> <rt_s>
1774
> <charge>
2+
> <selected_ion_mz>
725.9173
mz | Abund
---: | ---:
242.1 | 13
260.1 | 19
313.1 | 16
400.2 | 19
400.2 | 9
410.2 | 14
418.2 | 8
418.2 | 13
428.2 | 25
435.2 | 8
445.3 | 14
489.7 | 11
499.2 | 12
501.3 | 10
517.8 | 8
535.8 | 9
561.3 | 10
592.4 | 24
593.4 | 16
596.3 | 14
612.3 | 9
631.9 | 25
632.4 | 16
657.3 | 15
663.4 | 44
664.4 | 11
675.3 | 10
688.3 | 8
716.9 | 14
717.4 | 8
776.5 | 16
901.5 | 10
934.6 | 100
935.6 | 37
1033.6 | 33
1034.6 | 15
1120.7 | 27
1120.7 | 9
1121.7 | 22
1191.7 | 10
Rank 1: STAASVGTIAFKVAK - 99%
Formula: C65H111N17O20
Precursor mass error: +0.6 ppm
Share of listed intensity explained: 74%
Backbone bonds with an ion: 9 of 14
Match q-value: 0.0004
Observed mass: 1449.820 Da
Identified fragments:
m/z 242.1: b3-H2O
m/z 260.1: b3
m/z 313.1: b4-H2O
m/z 400.2: b5-H2O
m/z 418.2: b5
m/z 428.2: y4-NH3
m/z 445.3: y4
m/z 499.2: b6-H2O
m/z 592.4: y5
m/z 596.3: y12 2+
m/z 631.9: y13 2+
m/z 657.3: b8-H2O
m/z 663.4: y6
m/z 664.4: y6 isotope
m/z 675.3: b8
m/z 716.9: p-H2O 2+
m/z 776.5: y7
m/z 934.6: y9
m/z 935.6: y9 isotope
m/z 1033.6: y10
m/z 1034.6: y10 isotope
m/z 1120.7: y11
m/z 1191.7: y12

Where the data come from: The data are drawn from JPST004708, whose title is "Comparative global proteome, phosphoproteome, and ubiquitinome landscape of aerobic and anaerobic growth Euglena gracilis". Species of origin: Euglena gracilis. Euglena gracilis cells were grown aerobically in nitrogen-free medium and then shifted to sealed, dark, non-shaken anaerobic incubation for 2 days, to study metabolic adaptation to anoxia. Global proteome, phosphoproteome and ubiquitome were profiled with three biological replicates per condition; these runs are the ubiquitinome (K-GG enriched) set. Sample details: strain: NIES-48; material: cells; treatment: aerobic; medium: nitrogen-free modified Cramer-Myers medium pH 3.5; extract: K-epsilon-GG ubiquitin remnant peptide enrichment; method: timsTOF HT, 60 min gradient, DDA. Enzyme used for proteolysis: trypsin. Fragments were measured at unit resolution, so match them within 0.5 m/z.